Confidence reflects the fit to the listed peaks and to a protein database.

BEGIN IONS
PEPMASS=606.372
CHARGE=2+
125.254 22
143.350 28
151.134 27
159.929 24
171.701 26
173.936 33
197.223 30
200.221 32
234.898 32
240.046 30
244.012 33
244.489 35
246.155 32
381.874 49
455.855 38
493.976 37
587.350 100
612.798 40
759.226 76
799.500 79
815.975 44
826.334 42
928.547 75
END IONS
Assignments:
- 246.155: y2
- 587.350: y5
- 799.500: y7
- 928.547: y8
Best match: GLIELVLVEAR
ID confidence: 90%
Other contenders: none close
PTMs: none
Chemical formula: C55H98N14O16
Theoretical neutral mass: 1210.7285 Da
Explained intensity: 30%
Bond coverage: 4 of 10
Neutral mass: 1210.729 Da

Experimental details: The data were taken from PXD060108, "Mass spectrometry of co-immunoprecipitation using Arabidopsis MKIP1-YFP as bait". Sample: Arabidopsis thaliana. Experimental condition: strain: Col-0; extract: anti-YFP co-immunoprecipitate. Enzyme: trypsin. Mass spectrometer: Q Exactive. Processing: isotope clusters collapsed and converted to charge 1; other peaks left as measured.